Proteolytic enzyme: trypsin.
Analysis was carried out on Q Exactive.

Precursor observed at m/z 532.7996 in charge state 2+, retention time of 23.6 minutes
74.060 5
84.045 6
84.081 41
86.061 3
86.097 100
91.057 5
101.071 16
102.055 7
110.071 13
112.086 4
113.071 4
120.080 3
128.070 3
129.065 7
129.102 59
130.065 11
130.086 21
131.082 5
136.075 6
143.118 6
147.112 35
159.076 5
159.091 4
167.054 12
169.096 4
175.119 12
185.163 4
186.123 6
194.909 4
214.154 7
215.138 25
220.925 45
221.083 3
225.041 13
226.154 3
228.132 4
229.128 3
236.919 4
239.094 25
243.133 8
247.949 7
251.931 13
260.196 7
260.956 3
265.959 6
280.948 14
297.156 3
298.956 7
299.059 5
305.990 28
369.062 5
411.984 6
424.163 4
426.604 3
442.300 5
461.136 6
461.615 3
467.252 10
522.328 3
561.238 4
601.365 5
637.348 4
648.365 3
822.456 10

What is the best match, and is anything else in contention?
- LEGKDYVIK, 98%

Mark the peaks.
86.097 (L/I immonium), 129.102 (y1-H2O), 84.081 (K-NH3 immonium), 147.112 (y1), 215.138 (a2), 130.086 (y1-NH3), 822.456 (y7), 467.252 (y8-H2O^2+), 243.133 (b2), 102.055 (E immonium), 260.196 (y2), 136.075 (Y immonium), 84.045 (E-H2O immonium), 637.348 (y5), 522.328 (y4)